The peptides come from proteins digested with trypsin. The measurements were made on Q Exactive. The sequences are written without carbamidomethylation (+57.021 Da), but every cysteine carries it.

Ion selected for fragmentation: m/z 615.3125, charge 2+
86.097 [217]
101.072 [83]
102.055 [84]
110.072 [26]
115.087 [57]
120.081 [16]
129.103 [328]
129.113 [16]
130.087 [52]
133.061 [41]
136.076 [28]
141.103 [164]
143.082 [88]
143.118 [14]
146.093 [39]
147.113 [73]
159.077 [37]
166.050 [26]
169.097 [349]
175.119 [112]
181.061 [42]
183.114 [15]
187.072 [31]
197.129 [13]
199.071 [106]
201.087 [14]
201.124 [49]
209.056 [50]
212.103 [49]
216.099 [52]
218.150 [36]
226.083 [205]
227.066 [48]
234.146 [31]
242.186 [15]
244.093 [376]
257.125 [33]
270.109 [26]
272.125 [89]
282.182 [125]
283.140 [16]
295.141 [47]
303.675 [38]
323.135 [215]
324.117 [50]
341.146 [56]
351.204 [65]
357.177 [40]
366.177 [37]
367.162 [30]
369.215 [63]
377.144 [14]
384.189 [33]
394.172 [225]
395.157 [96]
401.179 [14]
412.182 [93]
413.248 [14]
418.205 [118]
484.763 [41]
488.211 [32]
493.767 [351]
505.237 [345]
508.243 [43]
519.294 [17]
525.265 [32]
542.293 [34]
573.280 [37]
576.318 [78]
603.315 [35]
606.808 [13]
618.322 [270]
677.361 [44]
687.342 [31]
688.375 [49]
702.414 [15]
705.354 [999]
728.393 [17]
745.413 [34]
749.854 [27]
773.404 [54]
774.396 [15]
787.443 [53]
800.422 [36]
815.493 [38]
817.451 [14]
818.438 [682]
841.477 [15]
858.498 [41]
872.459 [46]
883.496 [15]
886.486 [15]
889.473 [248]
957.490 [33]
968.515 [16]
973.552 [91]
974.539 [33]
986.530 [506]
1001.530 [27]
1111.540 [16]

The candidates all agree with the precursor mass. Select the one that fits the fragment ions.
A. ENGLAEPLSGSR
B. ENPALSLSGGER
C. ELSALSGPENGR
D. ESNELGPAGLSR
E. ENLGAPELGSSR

Choose B, ENPALSLSGGER.

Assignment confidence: 0.99
Explained peaks:
ion	m/z
Imm-L/I	86.097
a(1)	102.055
Imm-R	129.113
internal-PA-CO	141.103
internal-GE-CO	159.077
internal-PA	169.097
y(1)	175.119
internal-LS-H2O	183.114
internal-GE	187.072
internal-LS	201.124
internal-NP	212.103
a(2)	216.099
b(2)-H2O	226.083
b(2)-NH3	227.066
b(2)	244.093
internal-PAL	282.182
internal-NPA	283.140
b(3)-H2O	323.135
b(3)-NH3	324.117
b(3)	341.146
internal-PALS	369.215
a(4)	384.189
b(4)-H2O	394.172
b(4)-NH3	395.157
y(4)-NH3	401.179
b(4)	412.182
y(4)	418.205
y(10)-H2O²⁺	484.763
y(5)-NH3	488.211
y(10)²⁺	493.767
y(5)	505.237
b(5)-NH3	508.243
b(5)	525.265
y(6)	618.322
y(7)-H2O	687.342
y(7)	705.354
y(8)-H2O	800.422
y(8)	818.438
y(9)	889.473
y(10)-H2O	968.515
y(10)	986.530